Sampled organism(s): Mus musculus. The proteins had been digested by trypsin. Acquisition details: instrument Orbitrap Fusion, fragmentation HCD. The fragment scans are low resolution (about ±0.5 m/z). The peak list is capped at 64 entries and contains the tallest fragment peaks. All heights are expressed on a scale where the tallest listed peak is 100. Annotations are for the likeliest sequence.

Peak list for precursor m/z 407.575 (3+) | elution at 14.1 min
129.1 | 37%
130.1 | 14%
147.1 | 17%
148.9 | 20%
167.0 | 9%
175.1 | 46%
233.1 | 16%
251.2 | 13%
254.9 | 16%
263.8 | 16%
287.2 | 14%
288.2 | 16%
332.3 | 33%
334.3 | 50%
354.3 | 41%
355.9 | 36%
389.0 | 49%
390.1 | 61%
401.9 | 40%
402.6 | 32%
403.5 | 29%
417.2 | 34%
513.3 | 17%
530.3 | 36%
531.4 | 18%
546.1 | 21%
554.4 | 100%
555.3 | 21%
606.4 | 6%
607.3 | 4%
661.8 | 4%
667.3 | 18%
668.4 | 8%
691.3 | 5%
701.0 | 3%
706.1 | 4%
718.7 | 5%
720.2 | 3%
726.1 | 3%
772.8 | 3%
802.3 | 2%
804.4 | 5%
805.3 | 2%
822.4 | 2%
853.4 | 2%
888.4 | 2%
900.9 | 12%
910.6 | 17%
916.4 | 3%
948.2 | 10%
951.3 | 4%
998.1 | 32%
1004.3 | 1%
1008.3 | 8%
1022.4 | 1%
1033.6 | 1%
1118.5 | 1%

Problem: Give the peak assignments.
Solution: [(175.1, "y1"), (288.2, "y2"), (530.3, "y4"), (667.3, "y5"), (334.3, "y5 2+"), (804.4, "y6"), (554.4, "y8 2+"), (417.2, "b3"), (691.3, "b5"), (513.3, "y4-NH3"), (233.1, "a2"), (401.9, "parent-H2O 3+"), (668.4, "y5 M+1")]

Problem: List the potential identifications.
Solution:
1. LFRHHNKLR [0.99]

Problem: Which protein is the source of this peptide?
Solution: Dedicator of cytokinesis protein 6 (Dock6, Q8VDR9), residues 1996 to 2004; it is shared, with other genes numbering 2.

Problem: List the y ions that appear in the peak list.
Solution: y1, y2, y4, y5, y6 and y8.

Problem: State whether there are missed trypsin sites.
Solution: Missed cleavage count: 2; located after R3 and K7.

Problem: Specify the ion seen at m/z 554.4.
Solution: The m/z 554.4 peak is y8 2+, meaning the last 8 residues (FRHHNKLR), charge 2+.